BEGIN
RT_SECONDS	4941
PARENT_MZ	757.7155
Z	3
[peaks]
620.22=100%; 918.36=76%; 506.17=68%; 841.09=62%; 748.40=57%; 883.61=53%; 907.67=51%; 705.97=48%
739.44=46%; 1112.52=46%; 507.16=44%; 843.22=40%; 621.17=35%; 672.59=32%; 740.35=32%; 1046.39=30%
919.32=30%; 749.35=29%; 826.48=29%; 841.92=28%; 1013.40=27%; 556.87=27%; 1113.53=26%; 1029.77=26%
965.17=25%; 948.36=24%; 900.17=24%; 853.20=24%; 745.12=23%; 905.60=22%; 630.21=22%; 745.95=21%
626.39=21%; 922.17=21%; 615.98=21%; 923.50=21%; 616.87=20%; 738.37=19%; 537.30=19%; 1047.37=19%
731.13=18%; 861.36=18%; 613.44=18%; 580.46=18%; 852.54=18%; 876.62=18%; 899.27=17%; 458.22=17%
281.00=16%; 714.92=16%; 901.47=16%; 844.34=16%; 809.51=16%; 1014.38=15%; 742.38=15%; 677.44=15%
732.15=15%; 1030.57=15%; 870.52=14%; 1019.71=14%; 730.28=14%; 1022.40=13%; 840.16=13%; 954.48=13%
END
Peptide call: TNELGDGGVGLVLQGLQN[+0.9840]PTC[+57.0215]K
Estimated confidence: 55%
Close rivals: anything else (45%)
Measured neutral mass: 2270.125 Da
Marked peaks: b(4) 458.22; b(12)^2 556.87; y(10)^2 580.46; b(13)^2 613.44; y(5) 620.22; y(5) isotope 621.17; b(6) 630.21; b(14)^2 or y(12)-H2O^2 677.44; b(15)^2 705.97; y(13)^2 714.92; y(6)-H2O 730.28; y(6) 748.40; y(6) isotope 749.35; b(17)^2 826.48; b(9) 843.22; y(7) 861.36; y(18)^2 907.67; y(8) 918.36; y(8) isotope 919.32; b(19)-H2O^2 923.50; b(11) 1013.40; b(11) isotope 1014.38; y(9) 1046.39; y(9) isotope 1047.37; b(12) 1112.52; b(12) isotope 1113.53

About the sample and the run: The sample material stems from Mus musculus. Aortic arches bead-homogenized, digested with the iST kit (30 µg protein); label-free nanoLC-MS/MS on C18 (90 min gradient) with an Orbitrap Fusion Lumos, top-speed CID and ion-trap MS/MS. Sample details: material: aortic arch; genotype: Ldlr knockout; medium: high-fat diet; time: 15 weeks of treatment; treatment: control antisense oligonucleotide (ASO-CT). enzyme=trypsin. Spectra were recorded on Orbitrap Fusion Lumos using CID fragmentation. Fragment tolerance: 0.5 m/z.